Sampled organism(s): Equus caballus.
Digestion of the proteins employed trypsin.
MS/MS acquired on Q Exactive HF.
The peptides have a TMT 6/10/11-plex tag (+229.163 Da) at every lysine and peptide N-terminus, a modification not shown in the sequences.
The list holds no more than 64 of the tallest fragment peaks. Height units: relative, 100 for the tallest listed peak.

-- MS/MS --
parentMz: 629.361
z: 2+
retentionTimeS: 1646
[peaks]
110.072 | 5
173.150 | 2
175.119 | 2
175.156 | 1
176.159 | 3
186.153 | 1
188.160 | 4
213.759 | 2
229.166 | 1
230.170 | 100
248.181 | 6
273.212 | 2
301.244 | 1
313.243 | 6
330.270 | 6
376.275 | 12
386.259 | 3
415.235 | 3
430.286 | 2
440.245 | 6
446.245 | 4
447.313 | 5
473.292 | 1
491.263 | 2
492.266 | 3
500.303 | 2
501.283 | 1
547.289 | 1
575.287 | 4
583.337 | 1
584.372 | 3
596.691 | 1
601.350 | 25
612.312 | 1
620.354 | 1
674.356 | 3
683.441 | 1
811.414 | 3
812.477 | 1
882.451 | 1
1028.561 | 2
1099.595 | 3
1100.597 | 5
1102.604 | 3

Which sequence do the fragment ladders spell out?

For the precursor at m/z 629.361 in charge state 2+, the neutral mass is 1256.707 Da.

y series, read from the C-terminus, starting from water plus a proton (19.018):
y1 376.275: +357.257 = K(+229.16)
y2 447.313: +71.038 = A
y3 584.372: +137.059 = H
y4 683.441: +99.069 = V
y5 812.477: +129.036 = E
Beyond the last y ion, up to the whole peptide (MH+): 445.24 = a gap that could be C + L/I, or D + T, or E + S, after taking off the terminal +229.16

b series, read from the N-terminus, beginning at a proton (1.007):
b2 446.245: +445.238 = a gap that could be C + L/I, or D + T, or E + S, after taking off the terminal +229.16
b3 575.287: +129.042 = E
b4 674.356: +99.069 = V
b5 811.414: +137.058 = H
b6 882.451: +71.037 = A
Step from the final b ion to the whole peptide (MH+ - H2O): 357.25 = K(+229.16)

Partial sequence: <gap 445.238>EVHAK.

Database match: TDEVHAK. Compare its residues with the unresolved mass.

445.238: (tmt)-TD, 445.238 by calculation
Its calculated mass is 1256.713 Da, and the precursor gives 1256.707.

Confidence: very high, 99%
Fragment assignments: 376.28 (y1+), 447.31 (y2+), 584.37 (y3+), 683.44 (y4+), 812.48 (y5+), 446.25 (b2+), 575.29 (b3+), 674.36 (b4+), 811.41 (b5+), 882.45 (b6+), 430.29 (y2-NH3+), 547.29 (a3+), 620.35 (parent-H2O++), 110.07 (imm H), 230.17 (intact tag)